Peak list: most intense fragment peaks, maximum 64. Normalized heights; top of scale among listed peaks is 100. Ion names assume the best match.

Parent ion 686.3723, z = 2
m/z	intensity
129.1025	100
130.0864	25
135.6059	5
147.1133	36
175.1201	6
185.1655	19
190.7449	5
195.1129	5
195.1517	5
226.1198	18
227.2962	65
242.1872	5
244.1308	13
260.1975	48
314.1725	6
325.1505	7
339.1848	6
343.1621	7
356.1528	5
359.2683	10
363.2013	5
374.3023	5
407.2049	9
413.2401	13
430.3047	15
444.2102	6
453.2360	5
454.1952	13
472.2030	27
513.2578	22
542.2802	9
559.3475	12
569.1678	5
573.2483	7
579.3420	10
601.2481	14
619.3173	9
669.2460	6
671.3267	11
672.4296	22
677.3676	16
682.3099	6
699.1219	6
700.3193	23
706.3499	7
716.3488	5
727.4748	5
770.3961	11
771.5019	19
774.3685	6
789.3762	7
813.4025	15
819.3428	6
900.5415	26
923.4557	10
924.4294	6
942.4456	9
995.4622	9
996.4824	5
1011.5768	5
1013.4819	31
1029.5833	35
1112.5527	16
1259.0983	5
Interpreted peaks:
| m/z | ion |
|---|---|
| 147.1133 | y1 |
| 260.1975 | y2 |
| 359.2683 | y3 |
| 430.3047 | y4 |
| 559.3475 | y5 |
| 672.4296 | y6 |
| 771.5019 | y7 |
| 900.5415 | y8 |
| 1029.5833 | y9 |
| 579.3420 | y10^2+ |
| 343.1621 | b3 |
| 472.2030 | b4 |
| 601.2481 | b5 |
| 700.3193 | b6 |
| 813.4025 | b7 |
| 407.2049 | b7^2+ |
| 942.4456 | b8 |
| 1013.4819 | b9 |
| 1112.5527 | b10 |
| 129.1025 | y1-H2O |
| 130.0864 | y1-NH3 |
| 242.1872 | y2-H2O |
| 1011.5768 | y9-H2O |
| 325.1505 | b3-H2O |
| 454.1952 | b4-H2O |
| 682.3099 | b6-H2O |
| 924.4294 | b8-H2O |
| 995.4622 | b9-H2O |
| 444.2102 | a4 |
| 677.3676 | parent-H2O^2+ |
| 244.1308 | int. DK |
| 314.1725 | int. LEA |
| 413.2401 | int. VLEA |
Peptide: [+42.0106]-GDKEEVLEAVLK
Probability: 99%
Alternative assignments: none close
Chemical formula: C60H102N14O22
Monoisotopic mass: 1370.7293 Da
Error: +0.5 ppm
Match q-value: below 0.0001
From protein: ATPase 11, plasma membrane-type (AHA11, Q9LV11)
Protein's organism: Arabidopsis thaliana

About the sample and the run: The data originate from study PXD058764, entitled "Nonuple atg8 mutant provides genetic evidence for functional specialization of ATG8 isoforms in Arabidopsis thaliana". The sample is from Arabidopsis thaliana. Proteins were digested with trypsin. Spectra were acquired by HCD fragmentation; the instrument was Orbitrap Exploris 480.